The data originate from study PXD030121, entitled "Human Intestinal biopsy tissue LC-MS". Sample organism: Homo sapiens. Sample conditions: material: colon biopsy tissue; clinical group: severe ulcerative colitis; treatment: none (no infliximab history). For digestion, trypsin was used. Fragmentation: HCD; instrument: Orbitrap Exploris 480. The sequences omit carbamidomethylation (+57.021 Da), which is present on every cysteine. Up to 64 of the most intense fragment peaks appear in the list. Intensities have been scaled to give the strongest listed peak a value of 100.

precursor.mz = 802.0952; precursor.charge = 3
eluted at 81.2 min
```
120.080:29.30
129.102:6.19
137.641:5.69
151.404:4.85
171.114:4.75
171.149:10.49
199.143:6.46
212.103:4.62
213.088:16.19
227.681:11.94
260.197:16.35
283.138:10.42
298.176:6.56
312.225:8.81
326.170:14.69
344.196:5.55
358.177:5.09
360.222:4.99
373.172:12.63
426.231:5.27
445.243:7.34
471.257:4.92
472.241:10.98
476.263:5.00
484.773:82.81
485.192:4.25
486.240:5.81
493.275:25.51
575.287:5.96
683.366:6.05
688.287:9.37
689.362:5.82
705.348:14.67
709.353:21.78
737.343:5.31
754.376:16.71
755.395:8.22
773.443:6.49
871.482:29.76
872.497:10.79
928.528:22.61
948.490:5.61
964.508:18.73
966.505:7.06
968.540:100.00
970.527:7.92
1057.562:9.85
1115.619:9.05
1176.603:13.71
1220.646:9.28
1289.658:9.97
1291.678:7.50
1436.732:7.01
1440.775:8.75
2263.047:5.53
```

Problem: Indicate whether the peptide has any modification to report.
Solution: No, nothing to report.

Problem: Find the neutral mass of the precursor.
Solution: Result 2403.264 Da; calc: (m/z − 1.00728) × 3.

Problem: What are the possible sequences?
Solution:
- VASDVPNAPIPDLFPPGQITDLK, confident, 99%

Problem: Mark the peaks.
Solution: 120.080 (imm F), 129.102 (y1-18), 171.114 (b2), 212.103 (int. PN), 213.088 (int. PD), 260.197 (y2), 283.138 (int. PNA), 326.170 (int. IPD), 373.172 (b4), 472.241 (b5), 476.263 (y4), 484.773 (y9^2), 493.275 (int. PNAPI), 737.343 (b8-17), 754.376 (b8), 871.482 (y8), 964.508 (b10), 968.540 (y9), 1115.619 (y10), 1176.603 (b12), 1289.658 (b13), 1436.732 (b14), 1440.775 (y13)

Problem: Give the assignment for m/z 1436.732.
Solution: m/z 1436.732 is identified as b14, representing the first 14 residues (VASDVPNAPIPDLF), charge 1+.

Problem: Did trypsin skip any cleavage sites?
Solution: Count: 0.

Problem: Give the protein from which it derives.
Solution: Calcium-activated chloride channel regulator 1 (CLCA1, A8K7I4), residues 738 to 760.